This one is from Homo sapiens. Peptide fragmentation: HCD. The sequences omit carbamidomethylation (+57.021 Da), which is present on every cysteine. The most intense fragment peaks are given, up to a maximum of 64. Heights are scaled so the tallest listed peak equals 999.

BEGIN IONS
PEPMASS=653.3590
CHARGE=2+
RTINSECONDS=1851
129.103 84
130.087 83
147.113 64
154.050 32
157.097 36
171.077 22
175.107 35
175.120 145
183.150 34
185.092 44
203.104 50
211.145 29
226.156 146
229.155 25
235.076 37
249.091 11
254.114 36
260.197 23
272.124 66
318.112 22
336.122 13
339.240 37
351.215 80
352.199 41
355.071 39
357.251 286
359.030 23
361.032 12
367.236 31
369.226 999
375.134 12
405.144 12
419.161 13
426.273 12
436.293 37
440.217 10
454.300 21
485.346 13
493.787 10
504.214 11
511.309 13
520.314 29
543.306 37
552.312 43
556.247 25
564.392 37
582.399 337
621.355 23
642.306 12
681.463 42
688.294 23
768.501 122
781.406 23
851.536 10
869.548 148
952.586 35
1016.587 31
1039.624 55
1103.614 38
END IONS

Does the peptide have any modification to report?
Modified: yes (oxidation on M4).

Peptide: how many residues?
It has 12 residues.

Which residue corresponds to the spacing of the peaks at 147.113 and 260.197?
Difference 113.084, in line with leucine or isoleucine (L/I) (residue mass 113.084).

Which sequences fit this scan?
- TTSM[Oxidation]TSVPKPLK 0.99

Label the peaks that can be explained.
129.103: y1-H2O; 130.087: y1-NH3; 147.113: y1; 175.107: a2; 185.092: b2-H2O; 203.104: b2; 260.197: y2; 272.124: b3-H2O; 318.112: int. TSM[Oxidation]-H2O; 336.122: int. TSM[Oxidation]; 339.240: y3-H2O; 357.251: y3; 419.161: b4-H2O; 426.273: y8-H2O++; 436.293: int. PKPL; 485.346: y4; 520.314: y10-CH4SO++; 543.306: y10-H2O++; 552.312: y10++; 582.399: y5; 681.463: y6; 768.501: y7; 851.536: y8-H2O; 869.548: y8; 952.586: y9-CH4SO; 1016.587: y9; 1039.624: y10-CH4SO; 1103.614: y10